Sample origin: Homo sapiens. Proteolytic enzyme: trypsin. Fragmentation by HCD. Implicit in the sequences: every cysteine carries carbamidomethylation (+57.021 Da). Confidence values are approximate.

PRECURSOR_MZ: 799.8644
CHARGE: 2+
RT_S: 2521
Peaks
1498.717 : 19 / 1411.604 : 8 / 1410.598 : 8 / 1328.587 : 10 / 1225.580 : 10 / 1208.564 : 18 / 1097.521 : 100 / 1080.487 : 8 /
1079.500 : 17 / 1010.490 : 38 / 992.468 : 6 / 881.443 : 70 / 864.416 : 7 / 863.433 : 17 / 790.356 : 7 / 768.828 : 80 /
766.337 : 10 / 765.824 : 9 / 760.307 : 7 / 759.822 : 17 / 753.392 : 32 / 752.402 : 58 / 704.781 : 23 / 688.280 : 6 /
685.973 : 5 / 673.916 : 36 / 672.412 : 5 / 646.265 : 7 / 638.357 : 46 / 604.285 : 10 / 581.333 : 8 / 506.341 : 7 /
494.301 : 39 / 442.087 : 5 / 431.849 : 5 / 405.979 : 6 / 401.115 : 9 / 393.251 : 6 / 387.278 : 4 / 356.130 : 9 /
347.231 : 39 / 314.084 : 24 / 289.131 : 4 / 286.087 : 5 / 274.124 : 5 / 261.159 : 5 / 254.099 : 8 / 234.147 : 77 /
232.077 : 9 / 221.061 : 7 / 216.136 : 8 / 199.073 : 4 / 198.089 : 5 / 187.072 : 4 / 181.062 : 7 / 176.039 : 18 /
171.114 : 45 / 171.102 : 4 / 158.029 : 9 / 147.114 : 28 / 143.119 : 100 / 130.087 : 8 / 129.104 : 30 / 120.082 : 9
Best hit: [Carbamyl]-GICQSEENGSFLSK (very strong)
Elemental formula: C65H103N19O26S | Explained intensity: 52% | Bond coverage: 11 of 13 | Measured neutral mass: 1597.714 Da | Residues whose order the peaks leave open: G1-C3
Explained peaks: y1 +K 147.11, y2 +S 234.15, y3 +L 347.23, y4 +F 494.30, y5 +S 581.33, y6 +G 638.36, y7 +N 752.40, y8 +E 881.44, y9 +E 1010.49, y10 +S 1097.52, y11 +Q 1225.58, y1-H2O 129.10, y1-NH3 130.09, y2-H2O 216.14, y8-H2O 863.43, y8-NH3 864.42, y9-H2O 992.47, y10-H2O 1079.50, y10-NH3 1080.49, y11-NH3 1208.56, y11-H2O++ 604.29, internal IC 274.12, immonium F 120.08